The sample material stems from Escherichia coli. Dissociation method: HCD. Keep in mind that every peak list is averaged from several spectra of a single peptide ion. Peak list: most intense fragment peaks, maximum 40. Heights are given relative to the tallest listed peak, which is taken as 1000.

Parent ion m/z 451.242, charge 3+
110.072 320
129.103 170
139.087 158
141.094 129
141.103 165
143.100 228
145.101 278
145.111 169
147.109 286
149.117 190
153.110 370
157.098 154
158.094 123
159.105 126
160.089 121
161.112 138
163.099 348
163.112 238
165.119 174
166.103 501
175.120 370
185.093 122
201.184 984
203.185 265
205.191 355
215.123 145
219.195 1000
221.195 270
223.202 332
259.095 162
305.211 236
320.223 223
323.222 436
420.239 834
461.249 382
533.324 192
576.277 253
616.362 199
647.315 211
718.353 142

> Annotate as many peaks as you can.
175.120 is y1 +R, 461.249 is y4 +GQT, 576.277 is y5 +D, 647.315 is y6 +A, 718.353 is y7 +A, 420.239 is b1 +[iTRAQ8plex]-D, 533.324 is b2 +L, 158.094 is y1-NH3, 616.362 is b3-H2O, 305.211 is cleaved tag

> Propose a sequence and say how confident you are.
[iTRAQ8plex]-DLTAADGQTR (0.99)

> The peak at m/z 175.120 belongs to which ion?
What appears at m/z 175.120 is y1, namely the last residue (R), charge 1+.